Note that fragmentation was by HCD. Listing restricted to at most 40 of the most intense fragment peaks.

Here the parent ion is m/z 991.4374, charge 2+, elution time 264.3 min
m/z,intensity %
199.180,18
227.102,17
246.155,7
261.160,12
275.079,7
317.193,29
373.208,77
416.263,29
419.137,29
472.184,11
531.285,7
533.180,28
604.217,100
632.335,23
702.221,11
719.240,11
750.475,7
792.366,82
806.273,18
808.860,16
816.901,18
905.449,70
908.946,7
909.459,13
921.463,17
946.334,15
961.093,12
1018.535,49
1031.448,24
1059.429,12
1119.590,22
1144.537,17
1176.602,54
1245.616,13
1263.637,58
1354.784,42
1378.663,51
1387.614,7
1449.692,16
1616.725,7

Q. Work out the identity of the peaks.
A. y2 +AR at 246.155 | y3 +A at 317.193 | y4 +V at 416.263 | y5 +D at 531.285 | y6 +T at 632.335 | y7 +C[Carbamidomethyl] at 792.366 | y8 +L at 905.449 | y9 +L at 1018.535 | y10 +T at 1119.590 | y11 +G at 1176.602 | y12 +S at 1263.637 | y13 +D at 1378.663 | y14 +A at 1449.692 | b3 +[Gln->pyro-Glu]-QFC[Carbamidomethyl] at 419.137 | b4 +N at 533.180 | b5 +A at 604.217 | b6 +D at 719.240 | b7 +S at 806.273 | y12-H2O at 1245.616 | b6-NH3 at 702.221 | b9-H2O at 946.334 | b10-H2O at 1059.429 | int. C[Carbamidomethyl]N at 275.079

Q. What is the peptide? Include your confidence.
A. [Gln->pyro-Glu]-QFC[Carbamidomethyl]NADSGTLLC[Carbamidomethyl]TDVAAR
Conf.: secure
Competing matches: none found
Likely also present: LLTTFPRPVTVEPMDQLDDEEGLPEK, charge 3, m/z 990.50; its peaks: y3 at 373.208 | y9 at 1031.448 | y10 at 1144.537 | y12 at 1387.614